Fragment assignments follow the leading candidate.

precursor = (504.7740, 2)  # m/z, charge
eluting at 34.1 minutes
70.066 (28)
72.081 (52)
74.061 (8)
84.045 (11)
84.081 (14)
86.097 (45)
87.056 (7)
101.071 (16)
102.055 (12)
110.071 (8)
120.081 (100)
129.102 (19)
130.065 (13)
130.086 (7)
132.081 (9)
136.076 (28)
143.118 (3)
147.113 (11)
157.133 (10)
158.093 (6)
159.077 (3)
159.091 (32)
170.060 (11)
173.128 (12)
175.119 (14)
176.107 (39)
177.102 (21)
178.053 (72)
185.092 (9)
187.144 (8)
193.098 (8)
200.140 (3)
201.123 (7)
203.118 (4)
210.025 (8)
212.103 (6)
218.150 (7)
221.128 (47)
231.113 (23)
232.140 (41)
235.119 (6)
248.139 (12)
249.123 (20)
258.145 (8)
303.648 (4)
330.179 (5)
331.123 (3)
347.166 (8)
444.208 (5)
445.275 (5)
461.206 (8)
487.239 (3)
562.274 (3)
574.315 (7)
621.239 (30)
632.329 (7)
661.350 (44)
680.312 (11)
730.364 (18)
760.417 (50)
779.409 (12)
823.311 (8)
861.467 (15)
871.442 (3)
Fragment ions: 72.081 (imm(V)); 74.061 (imm(T)); 84.045 (imm(E-H2O)); 84.081 (imm(K-NH3)); 86.097 (imm(L/I)); 87.056 (imm(N)); 102.055 (imm(E)); 120.081 (imm(F)); 129.102 (y1-H2O); 130.086 (y1-NH3); 147.113 (y1); 200.140 (y2-H2O); 201.123 (y2-NH3); 218.150 (y2); 221.128 (a2); 231.113 (b2-H2O); 249.123 (b2); 330.179 (b3-H2O); 331.123 (int(SEN)); 444.208 (int(SENL)); 445.275 (y4); 574.315 (y5); 661.350 (y6); 760.417 (y7); 861.467 (y8)
Sequence: FTVSENLAK (confident, 99%)
Modified residues: none | Elemental formula: C45H73N11O15 | Monoisotopic mass: 1007.5288 Da | Error: +4.6 ppm | Explained intensity: 49% | Protein: 3-hydroxyacyl-CoA dehydrogenase (RAM_13365, A0A9R0NV08) | Location: 582-590 | Measured neutral mass: 1007.533 Da | Residues the ladder does not order: N6-L7

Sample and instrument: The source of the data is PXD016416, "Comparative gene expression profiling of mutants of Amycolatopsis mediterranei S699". Species: Amycolatopsis mediterranei S699. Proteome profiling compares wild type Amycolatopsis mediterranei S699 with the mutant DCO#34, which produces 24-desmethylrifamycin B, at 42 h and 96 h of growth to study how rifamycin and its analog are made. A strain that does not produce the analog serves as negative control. Conditions of this sample: material: cells. The protein sample was treated with trypsin for digestion. These spectra were measured on Q Exactive.